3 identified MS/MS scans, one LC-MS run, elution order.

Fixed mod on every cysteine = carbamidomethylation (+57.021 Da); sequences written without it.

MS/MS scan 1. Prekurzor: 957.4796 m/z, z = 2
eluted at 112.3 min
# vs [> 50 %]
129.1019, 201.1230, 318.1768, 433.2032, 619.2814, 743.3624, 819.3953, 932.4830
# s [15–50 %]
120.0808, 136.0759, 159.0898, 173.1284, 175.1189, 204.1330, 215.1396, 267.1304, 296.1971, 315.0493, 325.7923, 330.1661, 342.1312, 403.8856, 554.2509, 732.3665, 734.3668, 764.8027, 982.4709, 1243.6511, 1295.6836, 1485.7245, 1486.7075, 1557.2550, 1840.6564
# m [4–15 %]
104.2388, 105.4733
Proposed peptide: VTIDPENNVISIWN[+0.9840]NGK, probability 0.85 or VTIDPENNVISIWNN[+0.9840]GK, probability 0.15
Localization is not certain.
Error: -4.4 ppm; Measured neutral mass: 1912.945 Da
Interpreted peaks for the first candidate: 619.2814 y5, 433.2032 y4, 201.1230 b2, 819.3953 y7, 743.3624 y13^2, 318.1768 y3, 932.4830 y8, 129.1019 y1-H2O, 296.1971 b3-H2O, 173.1284 a2, 1485.7245 y13, 330.1661 TID internal, 215.1396 TI internal, 1295.6836 b12, 732.3665 y6, 204.1330 y2, 734.3668 y13-H2O^2, 159.0898 imm W, 982.4709 b9, 342.1312 DPE internal

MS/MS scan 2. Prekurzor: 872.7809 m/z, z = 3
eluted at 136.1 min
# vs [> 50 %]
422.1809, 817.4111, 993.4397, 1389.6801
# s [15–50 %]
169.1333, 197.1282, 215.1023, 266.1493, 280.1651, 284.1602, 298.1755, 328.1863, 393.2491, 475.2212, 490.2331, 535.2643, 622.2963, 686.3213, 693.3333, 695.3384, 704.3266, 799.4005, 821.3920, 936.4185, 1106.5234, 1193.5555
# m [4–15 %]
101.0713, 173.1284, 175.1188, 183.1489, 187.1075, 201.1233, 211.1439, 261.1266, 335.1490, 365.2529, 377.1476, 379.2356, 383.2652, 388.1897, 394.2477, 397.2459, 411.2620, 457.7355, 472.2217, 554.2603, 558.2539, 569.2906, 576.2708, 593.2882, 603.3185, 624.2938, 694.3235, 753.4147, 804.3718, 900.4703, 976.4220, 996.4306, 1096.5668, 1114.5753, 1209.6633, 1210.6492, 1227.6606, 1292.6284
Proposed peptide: DVLM[+15.9949]TQIPLSLPVSLGDQASISCR, probability 0.99
Error: -3.4 ppm; Measured neutral mass: 2615.321 Da
Interpreted peaks: 993.4397 y9, 817.4111 b7, 422.1809 y3, 1389.6801 y13, 1193.5555 y11, 280.1651 PLS-H2O internal, 169.1333 PV-CO internal, 622.2963 y5, 266.1493 PVS-H2O internal, 821.3920 y7, 695.3384 y13^2, 197.1282 PV internal, 284.1602 PVS internal, 693.3333 y6, 704.3266 b6, 298.1755 PLS internal, 936.4185 y8, 799.4005 b7-H2O, 475.2212 b4, 1106.5234 y10, 328.1863 b3, 215.1023 b2, 686.3213 b6-H2O, 490.2331 LM[+15.9949]TQ internal, 535.2643 y4, 175.1188 y1, 187.1075 a2, 183.1489 IP-CO internal, 211.1439 IP internal, 173.1284 LS-CO internal, 335.1490 y2, 377.1476 M[+15.9949]TQ internal, 411.2620 IPLS internal, 261.1266 LM[+15.9949] internal, 576.2708 b5, 201.1233 LS internal, 753.4147 b7-CH4SO, 900.4703 y17^2, 1227.6606 b11, 1292.6284 y12, 1114.5753 b10, 397.2459 SLPV internal, 1209.6633 b11-H2O, 569.2906 PVSLGD internal, 1096.5668 b10-H2O, 804.3718 y7-NH3, 558.2539 b5-H2O, 976.4220 y9-NH3, 101.0713 imm Q

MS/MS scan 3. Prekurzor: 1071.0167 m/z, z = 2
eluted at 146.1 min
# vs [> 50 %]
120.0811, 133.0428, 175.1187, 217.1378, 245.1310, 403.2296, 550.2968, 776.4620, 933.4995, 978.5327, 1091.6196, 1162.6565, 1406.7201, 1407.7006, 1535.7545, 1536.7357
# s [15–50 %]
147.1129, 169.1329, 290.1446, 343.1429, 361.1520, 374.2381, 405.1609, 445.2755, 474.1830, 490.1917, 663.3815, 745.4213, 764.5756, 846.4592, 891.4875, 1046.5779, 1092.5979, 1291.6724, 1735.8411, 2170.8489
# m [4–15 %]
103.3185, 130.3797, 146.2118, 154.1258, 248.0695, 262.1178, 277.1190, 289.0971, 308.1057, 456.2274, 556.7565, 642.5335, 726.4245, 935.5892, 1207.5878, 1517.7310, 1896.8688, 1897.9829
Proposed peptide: IMCSLEDEALSDLLFLDR via the M+1 peak, probability 0.99
Measured neutral mass: 2140.019 Da (M+1 peak)
Interpreted peaks: 978.5327 y8, 1091.6196 y9, 175.1187 y1, 120.0811 imm F, 1406.7201 y12, 1535.7545 y13, 1162.6565 y10, 133.0428 imm C(cam), 217.1378 a2, 550.2968 y4, 776.4620 y6, 403.2296 y3, 245.1310 b2, 474.1830 b4-H2O, 891.4875 y7, 663.3815 y5, 343.1429 CSL-H2O internal, 1291.6724 y11, 290.1446 y2, 490.1917 CSLE internal, 361.1520 CSL internal, 405.1609 b3, 248.0695 CS internal, 1517.7310 y13-H2O

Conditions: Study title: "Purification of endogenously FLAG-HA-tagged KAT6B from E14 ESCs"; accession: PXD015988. The origin of the sample is Mus musculus. Nuclear extract, anti-FLAG bead pull-down, 3xFLAG peptide elution, SDS-PAGE, in-gel trypsin digestion, StageTip cleanup; nanoLC on 50 cm EASY-Spray column, Orbitrap Fusion Lumos DDA with HCD and ion trap MS2. Experimental condition: strain: E14 embryonic stem cells; material: nuclear extract; genotype: endogenous N-terminal FLAG-HA-tagged Kat6b; treatment: FLAG affinity purification, bait KAT6B; extract: anti-FLAG pull-down eluate, in-gel trypsin digest. The protease used was trypsin. Spectra were acquired by HCD fragmentation; the instrument was Orbitrap Fusion Lumos.